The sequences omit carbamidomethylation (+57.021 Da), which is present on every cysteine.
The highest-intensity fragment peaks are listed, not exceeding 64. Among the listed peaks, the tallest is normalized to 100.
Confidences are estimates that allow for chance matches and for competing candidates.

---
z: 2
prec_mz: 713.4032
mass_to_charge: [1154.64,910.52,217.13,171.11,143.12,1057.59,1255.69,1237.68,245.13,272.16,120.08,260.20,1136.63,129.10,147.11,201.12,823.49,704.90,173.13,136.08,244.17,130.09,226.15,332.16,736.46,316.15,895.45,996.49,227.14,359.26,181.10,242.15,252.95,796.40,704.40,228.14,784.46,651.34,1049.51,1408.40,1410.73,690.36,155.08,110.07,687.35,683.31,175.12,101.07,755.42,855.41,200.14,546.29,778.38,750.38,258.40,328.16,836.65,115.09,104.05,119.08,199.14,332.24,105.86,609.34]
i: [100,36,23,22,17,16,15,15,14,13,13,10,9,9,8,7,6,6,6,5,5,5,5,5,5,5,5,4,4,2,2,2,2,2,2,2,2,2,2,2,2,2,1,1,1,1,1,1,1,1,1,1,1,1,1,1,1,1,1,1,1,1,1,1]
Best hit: GLTPFSSYTLVLK
Posterior probability: 99%
Next best: none in contention
Modified residues: none
Elemental formula: C68H108N14O19
Monoisotopic mass: 1424.7915 Da
Mass error: +0.2 ppm
Cleavages seen: 9 of 12
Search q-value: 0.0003
From protein: Neuroglian (NEMVEDRAFT_v1g240518, A7RT95)
Precursor neutral mass: 1424.792 Da
Residues whose order the peaks leave open: G1-L2, Y8-L10
Peak annotations:
m/z 147.11: y1
m/z 260.20: y2
m/z 359.26: y3
m/z 736.46: y6
m/z 823.49: y7
m/z 910.52: y8
m/z 1057.59: y9
m/z 1154.64: y10
m/z 1255.69: y11
m/z 171.11: b2
m/z 272.16: b3
m/z 129.10: y1-H2O
m/z 130.09: y1-NH3
m/z 1136.63: y10-H2O
m/z 1237.68: y11-H2O
m/z 143.12: a2
m/z 244.17: a3
m/z 704.90: parent-NH3^2+
m/z 217.13: int. PF-CO
m/z 245.13: int. PF
m/z 332.16: int. PFS
m/z 120.08: immonium F
m/z 136.08: immonium Y

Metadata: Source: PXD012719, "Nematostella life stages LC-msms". Taxonomy: Nematostella vectensis. Digestion was done with trypsin. Which instrument? Q Exactive. The peak lists were processed by MaxQuant, which moves fragments of known charge to their 1+ m/z.